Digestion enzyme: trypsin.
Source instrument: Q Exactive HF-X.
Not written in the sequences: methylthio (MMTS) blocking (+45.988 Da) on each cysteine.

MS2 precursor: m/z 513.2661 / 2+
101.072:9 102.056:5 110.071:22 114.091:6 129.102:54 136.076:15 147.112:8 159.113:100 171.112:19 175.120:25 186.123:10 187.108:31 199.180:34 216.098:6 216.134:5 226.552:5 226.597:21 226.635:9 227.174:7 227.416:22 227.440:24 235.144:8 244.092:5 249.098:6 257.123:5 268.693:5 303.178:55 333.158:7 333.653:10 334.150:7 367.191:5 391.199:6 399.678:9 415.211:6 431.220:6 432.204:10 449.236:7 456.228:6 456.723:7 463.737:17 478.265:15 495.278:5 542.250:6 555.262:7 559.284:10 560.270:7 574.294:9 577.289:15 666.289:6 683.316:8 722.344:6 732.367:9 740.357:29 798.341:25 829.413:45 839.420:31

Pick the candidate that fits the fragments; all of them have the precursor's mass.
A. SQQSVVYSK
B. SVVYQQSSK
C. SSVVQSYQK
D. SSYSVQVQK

The answer is B.

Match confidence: 99%
Peaks accounted for: y1-18 = 129.102; Imm-Y = 136.076; y1 = 147.112; a2 = 159.113; b2 = 187.108; y2-18 = 216.134; y4-18 = 431.220; y4-17 = 432.204; b4 = 449.236; b5-18 = 559.284; b5-17 = 560.270; b5 = 577.289; y6-18 = 722.344; y6 = 740.357; y7 = 839.420